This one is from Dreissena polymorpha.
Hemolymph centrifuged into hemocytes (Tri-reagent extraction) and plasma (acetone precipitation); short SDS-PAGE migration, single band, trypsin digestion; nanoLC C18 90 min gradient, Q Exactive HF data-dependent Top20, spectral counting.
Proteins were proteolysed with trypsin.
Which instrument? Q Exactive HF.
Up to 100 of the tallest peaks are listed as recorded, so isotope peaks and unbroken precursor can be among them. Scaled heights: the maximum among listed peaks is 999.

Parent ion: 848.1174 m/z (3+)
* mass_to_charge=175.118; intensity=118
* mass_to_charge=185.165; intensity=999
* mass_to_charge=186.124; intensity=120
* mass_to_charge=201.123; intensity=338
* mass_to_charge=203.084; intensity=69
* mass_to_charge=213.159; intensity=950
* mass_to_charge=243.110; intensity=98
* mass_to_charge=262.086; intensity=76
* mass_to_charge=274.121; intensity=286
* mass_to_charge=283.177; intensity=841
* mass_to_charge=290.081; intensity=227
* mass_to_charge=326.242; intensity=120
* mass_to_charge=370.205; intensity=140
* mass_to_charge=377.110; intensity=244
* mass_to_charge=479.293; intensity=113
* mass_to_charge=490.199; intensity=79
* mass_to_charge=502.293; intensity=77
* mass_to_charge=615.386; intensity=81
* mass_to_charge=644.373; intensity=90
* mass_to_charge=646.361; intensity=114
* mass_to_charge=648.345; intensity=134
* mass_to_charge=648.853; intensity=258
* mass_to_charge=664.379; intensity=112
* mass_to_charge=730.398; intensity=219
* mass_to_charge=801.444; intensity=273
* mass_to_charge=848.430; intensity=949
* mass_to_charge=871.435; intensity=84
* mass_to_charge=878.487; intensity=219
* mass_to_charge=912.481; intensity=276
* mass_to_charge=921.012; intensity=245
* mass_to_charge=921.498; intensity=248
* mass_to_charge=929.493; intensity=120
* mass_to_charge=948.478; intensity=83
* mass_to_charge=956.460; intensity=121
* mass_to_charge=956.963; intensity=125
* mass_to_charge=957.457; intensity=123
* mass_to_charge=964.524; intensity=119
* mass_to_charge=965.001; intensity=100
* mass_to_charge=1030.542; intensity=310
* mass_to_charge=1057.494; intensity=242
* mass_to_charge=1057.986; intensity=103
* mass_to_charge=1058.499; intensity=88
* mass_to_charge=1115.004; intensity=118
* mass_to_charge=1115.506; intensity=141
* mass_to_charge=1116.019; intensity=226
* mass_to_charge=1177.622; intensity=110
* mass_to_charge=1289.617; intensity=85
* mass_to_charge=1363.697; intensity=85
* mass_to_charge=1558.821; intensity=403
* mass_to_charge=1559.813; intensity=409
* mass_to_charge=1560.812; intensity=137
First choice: IVLC(+57.02)ESPGKPVGQFTQADLNQIK
Confidence: 0.99
Modifications: carbamidomethylation on C4 | Chemical formula: C112H184N30O35S | Theoretical neutral mass: 2541.3261 Da | Error: +1.7 ppm | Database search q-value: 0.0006 | Neutral mass: 2541.330 Da
Peak assignments: {"502.293": "y4", "615.386": "y5", "730.398": "y6", "801.444": "y7", "929.493": "y8", "1030.542": "y9", "1177.622": "y10", "1558.821": "y14", "921.012": "y17 2+", "964.524": "y18 2+", "213.159": "b2", "326.242": "b3", "871.435": "b16 2+", "912.481": "y8-NH3", "185.165": "a2", "186.124": "int(GK)", "243.110": "int(NQ)", "262.086": "int(C(+57.02)E-CO)", "274.121": "int(LC(+57.02))", "283.177": "int(PGK)", "290.081": "int(C(+57.02)E)", "370.205": "int(SPGK)", "377.110": "int(C(+57.02)ES)", "479.293": "int(PGKPV)", "490.199": "int(LC(+57.02)ES)", "1559.813": "y14 isotope", "1560.812": "y14 2nd isotope"}